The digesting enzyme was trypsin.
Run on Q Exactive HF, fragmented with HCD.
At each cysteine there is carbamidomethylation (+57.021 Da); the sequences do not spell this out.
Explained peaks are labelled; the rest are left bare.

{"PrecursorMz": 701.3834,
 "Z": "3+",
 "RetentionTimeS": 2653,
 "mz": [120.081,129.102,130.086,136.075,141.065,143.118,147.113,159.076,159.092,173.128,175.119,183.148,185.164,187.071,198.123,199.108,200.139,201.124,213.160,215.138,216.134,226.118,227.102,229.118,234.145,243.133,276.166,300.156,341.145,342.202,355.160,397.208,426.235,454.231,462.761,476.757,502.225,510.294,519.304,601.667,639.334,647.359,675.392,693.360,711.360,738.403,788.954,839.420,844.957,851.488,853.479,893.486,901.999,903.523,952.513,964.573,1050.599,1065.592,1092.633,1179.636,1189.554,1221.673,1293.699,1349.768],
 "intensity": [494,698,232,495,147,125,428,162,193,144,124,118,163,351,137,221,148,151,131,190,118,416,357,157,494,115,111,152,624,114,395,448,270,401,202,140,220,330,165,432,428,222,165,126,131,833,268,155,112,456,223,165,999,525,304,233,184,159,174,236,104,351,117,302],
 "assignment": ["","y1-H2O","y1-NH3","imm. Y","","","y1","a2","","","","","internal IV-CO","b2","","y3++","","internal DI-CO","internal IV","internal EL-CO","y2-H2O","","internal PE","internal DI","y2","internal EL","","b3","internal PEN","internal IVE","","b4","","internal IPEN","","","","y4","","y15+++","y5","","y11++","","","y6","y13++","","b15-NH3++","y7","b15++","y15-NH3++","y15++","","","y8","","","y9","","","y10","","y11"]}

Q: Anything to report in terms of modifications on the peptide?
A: Modifications to report: none.

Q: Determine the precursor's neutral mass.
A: Neutral mass = 3 × (m/z − 1.00728) = 2101.128 Da.

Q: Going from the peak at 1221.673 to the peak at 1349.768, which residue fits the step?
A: Measured gap 128.095 versus residue mass 128.095: a match to lysine (K).

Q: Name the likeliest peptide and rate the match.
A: ADIPENIKEQLIVELYSK
Reliability: 99%